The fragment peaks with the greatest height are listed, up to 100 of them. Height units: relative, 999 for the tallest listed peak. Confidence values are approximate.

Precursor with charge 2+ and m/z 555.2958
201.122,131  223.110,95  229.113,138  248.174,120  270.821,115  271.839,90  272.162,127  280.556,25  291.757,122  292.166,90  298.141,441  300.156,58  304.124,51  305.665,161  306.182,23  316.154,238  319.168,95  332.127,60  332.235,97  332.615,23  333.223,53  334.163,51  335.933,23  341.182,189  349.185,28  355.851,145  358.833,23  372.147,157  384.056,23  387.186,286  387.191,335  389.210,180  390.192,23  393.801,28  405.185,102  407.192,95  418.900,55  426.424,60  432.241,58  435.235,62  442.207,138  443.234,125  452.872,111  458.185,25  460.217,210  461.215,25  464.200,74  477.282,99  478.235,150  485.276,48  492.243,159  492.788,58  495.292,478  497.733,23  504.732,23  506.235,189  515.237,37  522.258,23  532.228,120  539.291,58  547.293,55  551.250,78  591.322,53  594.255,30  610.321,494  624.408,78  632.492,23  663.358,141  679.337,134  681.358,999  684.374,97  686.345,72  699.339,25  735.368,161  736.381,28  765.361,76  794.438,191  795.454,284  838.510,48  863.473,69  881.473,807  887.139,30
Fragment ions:
332.24	y3
495.29	y4
610.32	y5
305.67	y5^2
681.36	y6
341.18	y6^2
794.44	y7
881.47	y8
316.15	b3
477.28	y4-18
663.36	y6-18
389.21	y7-17^2
863.47	y8-18
432.24	y8-18^2
298.14	b3-18
201.12	a2
272.16	int. SLA
292.17	int. YK
300.16	int. LAD
349.19	int. YKG
387.19	int. SLAD
407.19	int. DYK
Candidates:
1) DISLADYKGK [99%]
Error: +0.5 ppm | Observed mass: 1108.577 Da | Residues the ladder does not order: D1-I2, K8-K10

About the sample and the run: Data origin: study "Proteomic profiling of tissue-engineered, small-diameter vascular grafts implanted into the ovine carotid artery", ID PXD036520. The sample was taken from Ovis aries. Digestion was done with trypsin. The spectra were recorded on timsTOF Pro.